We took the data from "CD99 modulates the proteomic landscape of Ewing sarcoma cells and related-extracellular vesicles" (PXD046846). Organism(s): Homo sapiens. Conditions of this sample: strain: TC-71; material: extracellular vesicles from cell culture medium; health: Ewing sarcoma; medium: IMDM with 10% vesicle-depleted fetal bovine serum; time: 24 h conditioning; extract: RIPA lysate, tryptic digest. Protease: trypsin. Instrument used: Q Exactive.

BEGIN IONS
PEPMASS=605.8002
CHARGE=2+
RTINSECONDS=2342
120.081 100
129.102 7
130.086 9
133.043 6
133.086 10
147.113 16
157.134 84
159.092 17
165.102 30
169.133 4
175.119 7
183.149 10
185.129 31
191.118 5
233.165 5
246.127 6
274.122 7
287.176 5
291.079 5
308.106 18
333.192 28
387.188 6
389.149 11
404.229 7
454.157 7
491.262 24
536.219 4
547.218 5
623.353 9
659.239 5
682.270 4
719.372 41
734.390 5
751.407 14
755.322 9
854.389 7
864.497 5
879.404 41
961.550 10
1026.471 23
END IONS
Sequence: ALFC[Carbamidomethyl]LDSAWK
How sure: very strong, 99%
Modified residues: carbamidomethylation on C4; Elemental formula: C56H83N13O15S; Mass error: +0.5 ppm; Explained intensity: 75%; Backbone bonds with an ion: 7 of 9; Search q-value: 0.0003; Source protein: Alpha-2-macroglobulin (A2M, Q7SIH1); Location: 1161-1170; Taxon: Bos taurus; Observed mass: 1209.586 Da; Peptide ends: one end was not made by the enzyme; Order taken from the database: A1-L2, L5-D6
Peak assignments:
- 120.081: imm(F)
- 129.102: y1-H2O+
- 130.086: y1-NH3+
- 133.043: imm(C(cam))
- 147.113: y1+
- 157.134: a2+
- 159.092: imm(W)
- 185.129: b2+
- 246.127: internal-C[Carbamidomethyl]L-CO
- 274.122: internal-C[Carbamidomethyl]L
- 308.106: internal-FC[Carbamidomethyl]
- 333.192: y2+
- 387.188: internal-LDSA
- 389.149: internal-C[Carbamidomethyl]LD
- 404.229: y3+
- 491.262: y4+
- 536.219: internal-FC[Carbamidomethyl]LD
- 719.372: y6+
- 879.404: y7+
- 1026.471: y8+